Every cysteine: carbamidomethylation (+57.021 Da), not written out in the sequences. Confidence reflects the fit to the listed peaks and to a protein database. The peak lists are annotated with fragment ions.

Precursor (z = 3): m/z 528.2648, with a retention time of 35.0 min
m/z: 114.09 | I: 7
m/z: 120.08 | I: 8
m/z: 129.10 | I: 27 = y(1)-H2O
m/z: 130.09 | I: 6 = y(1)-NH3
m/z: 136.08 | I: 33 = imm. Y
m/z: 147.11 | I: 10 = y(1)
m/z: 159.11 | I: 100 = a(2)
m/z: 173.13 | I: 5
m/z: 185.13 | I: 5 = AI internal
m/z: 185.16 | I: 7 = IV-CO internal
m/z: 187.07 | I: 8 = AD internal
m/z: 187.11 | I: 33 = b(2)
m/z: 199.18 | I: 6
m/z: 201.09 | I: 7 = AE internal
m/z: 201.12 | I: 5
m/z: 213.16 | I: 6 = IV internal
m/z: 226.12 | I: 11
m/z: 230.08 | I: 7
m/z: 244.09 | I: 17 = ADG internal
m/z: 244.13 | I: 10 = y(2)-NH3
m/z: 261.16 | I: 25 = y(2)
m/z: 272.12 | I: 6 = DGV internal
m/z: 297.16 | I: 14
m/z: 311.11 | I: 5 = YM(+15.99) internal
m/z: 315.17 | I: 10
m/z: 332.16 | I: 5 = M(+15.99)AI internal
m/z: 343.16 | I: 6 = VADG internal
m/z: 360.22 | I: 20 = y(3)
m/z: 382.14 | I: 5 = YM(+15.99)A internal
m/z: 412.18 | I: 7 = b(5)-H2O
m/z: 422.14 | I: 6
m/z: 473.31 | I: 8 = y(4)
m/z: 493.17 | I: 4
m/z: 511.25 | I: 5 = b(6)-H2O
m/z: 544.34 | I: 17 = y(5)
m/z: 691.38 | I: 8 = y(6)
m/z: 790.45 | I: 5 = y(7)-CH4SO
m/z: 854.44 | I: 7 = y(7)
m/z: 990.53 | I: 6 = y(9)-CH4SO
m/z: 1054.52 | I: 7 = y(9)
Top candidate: SVADGVAEYM(+15.99)AIVNK
Confidence: 99%
Alternative assignments: nothing close
PTMs: oxidation on M10; Molecular formula: C68H111N17O24S; Precursor error: +1.1 ppm; Bond coverage: 9 of 14; Source protein: ADP-L-glycero-D-manno-heptose-6-epimerase (hldD, B6EPB6); Location: 299-313; Residues whose order the peaks leave open: S1-V2, A3-V6, A7-E8

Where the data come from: The sample was sourced from Aliivibrio salmonicida LFI1238. Sample details: strain: LFI1238; medium: minimal medium with 1% beta-chitin as sole carbon source; time: mid-exponential phase. Cleaved with trypsin. Mass spectrometer Q Exactive, fragmentation HCD.